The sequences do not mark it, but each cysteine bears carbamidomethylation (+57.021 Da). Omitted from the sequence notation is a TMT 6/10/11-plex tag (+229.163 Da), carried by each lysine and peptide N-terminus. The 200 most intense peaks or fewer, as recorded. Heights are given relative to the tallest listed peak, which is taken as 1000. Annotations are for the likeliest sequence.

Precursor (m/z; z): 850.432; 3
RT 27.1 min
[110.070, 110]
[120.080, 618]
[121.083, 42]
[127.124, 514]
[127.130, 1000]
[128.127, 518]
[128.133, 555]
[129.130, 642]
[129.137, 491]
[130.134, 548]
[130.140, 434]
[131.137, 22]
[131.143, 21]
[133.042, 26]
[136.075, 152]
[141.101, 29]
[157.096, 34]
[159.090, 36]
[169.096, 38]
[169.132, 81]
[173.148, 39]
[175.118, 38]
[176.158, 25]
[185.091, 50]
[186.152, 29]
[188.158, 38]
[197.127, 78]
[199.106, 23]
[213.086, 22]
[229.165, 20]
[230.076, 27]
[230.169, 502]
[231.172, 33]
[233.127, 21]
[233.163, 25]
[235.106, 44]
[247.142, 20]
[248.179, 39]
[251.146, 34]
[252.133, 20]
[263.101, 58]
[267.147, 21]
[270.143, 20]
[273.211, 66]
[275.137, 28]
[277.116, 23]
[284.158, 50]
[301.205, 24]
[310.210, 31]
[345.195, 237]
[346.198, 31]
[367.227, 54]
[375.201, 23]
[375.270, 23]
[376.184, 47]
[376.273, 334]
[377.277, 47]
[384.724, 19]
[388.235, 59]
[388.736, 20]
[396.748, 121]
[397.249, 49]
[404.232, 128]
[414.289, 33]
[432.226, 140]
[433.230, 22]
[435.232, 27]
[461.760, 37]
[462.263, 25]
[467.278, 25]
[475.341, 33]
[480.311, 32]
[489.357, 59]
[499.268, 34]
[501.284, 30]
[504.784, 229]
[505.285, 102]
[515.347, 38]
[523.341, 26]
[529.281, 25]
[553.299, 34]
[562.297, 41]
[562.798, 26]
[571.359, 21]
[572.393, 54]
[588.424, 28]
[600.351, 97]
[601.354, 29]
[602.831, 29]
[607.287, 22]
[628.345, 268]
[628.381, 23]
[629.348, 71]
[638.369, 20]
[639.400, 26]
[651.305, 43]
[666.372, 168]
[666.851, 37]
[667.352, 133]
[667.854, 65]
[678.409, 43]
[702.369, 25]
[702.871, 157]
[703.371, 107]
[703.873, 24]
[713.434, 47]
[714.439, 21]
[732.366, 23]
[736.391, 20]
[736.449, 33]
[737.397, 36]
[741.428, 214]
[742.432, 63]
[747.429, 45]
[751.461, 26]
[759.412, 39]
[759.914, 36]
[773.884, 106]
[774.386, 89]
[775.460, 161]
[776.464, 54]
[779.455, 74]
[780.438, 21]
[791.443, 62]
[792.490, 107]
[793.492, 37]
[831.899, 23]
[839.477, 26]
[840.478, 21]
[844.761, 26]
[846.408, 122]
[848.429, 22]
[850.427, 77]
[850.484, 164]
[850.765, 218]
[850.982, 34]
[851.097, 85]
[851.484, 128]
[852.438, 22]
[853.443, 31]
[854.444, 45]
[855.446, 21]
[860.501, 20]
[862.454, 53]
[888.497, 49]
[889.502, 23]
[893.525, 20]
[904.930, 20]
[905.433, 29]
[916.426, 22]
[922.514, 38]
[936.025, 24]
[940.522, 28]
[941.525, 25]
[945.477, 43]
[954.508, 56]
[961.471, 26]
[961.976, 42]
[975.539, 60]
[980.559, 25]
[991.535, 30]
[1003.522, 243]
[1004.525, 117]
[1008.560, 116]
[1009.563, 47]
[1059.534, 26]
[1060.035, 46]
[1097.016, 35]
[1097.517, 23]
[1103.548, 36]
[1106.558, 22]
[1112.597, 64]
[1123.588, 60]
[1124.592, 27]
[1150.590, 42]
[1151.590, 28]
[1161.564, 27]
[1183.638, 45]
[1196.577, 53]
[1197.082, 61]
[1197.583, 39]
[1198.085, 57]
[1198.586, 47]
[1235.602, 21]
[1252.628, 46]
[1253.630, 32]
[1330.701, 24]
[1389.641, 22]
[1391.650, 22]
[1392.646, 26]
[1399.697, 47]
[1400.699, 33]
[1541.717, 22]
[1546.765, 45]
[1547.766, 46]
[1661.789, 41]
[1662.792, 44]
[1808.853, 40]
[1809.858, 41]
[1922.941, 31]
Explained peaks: 376.273 = y1 +K, 792.490 = y4 +PYR, 396.748 = y4^2, 1008.560 = y6 +SE, 504.784 = y6^2, 1123.588 = y7 +D, 562.297 = y7^2, 1252.628 = y8 +E, 1399.697 = y9 +F, 1546.765 = y10 +F, 773.884 = y10^2, 1661.789 = y11 +D, 1808.853 = y12 +F, 904.930 = y12^2, 961.471 = y13^2 +L, 1059.534 = y15^2 +PV, 345.195 = b1 +D, 432.226 = b2 +S, 529.281 = b3 +P, 628.345 = b4 +V, 741.428 = b5 +L, 888.497 = b6 +F, 1003.522 = b7 +D, 1150.590 = b8 +F, 1541.717 = b11 +FED, 515.347 = y2-NH3, 678.409 = y3-NH3, 775.460 = y4-NH3, 388.235 = y4-NH3^2, 991.535 = y6-NH3, 1106.558 = y7-NH3, 1235.602 = y8-NH3, 404.232 = a2, 501.284 = a3, 600.351 = a4, 713.434 = a5, 860.501 = a6, 844.761 = p-NH3^3, 850.427 = p^3, 157.096 = int(SP-CO), 169.132 = int(PV-CO), 185.091 = int(SP), 197.127 = int(PV), 235.106 = int(FD-CO), 263.101 = int(FD), 277.116 = int(FE), 284.158 = int(SPV), 310.210 = int(PVL), 376.184 = int(LFD), 120.080 = Imm-F, 136.075 = Imm-Y, 230.169 = whole tag, 127.124 = reporter, 127.130 = reporter, 128.127 = reporter, 128.133 = reporter, 129.130 = reporter, 129.137 = reporter, 130.134 = reporter, 130.140 = reporter, 131.137 = reporter, 131.143 = reporter, 121.083 = Imm-F M+1, 231.172 = whole tag M+1, 346.198 = b1 M+1, 377.277 = y1 M+1, 388.736 = y4-NH3^2 M+1, 397.249 = y4^2 M+1, 433.230 = b2 M+1, 505.285 = y6^2 M+1, 562.798 = y7^2 M+1, 601.354 = a4 M+1, 629.348 = b4 M+1, 714.439 = a5 M+1, 742.432 = b5 M+1, 774.386 = y10^2 M+1, 776.464 = y4-NH3 M+1, 793.492 = y4 M+1, 850.765 = p^3 M+1, 851.097 = p^3 M+2, 889.502 = b6 M+1, 905.433 = y12^2 M+1, 961.976 = y13^2 M+1, 1004.525 = b7 M+1, 1009.563 = y6 M+1, 1060.035 = y15^2 M+1, 1124.592 = y7 M+1, 1151.590 = b8 M+1, 1253.630 = y8 M+1, 1400.699 = y9 M+1, 1547.766 = y10 M+1, 1662.792 = y11 M+1, 1809.858 = y12 M+1
Hits:
1) DSPVLFDFFEDSEPYRK - 99%
Modifications: only the fixed ones; Formula: C113[13C]8H175N23[15N]2O35; Calculated mass: 2548.2892 Da; Bond coverage: 13 of 16

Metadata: The proteins had been digested by trypsin. Ions fragmented via HCD.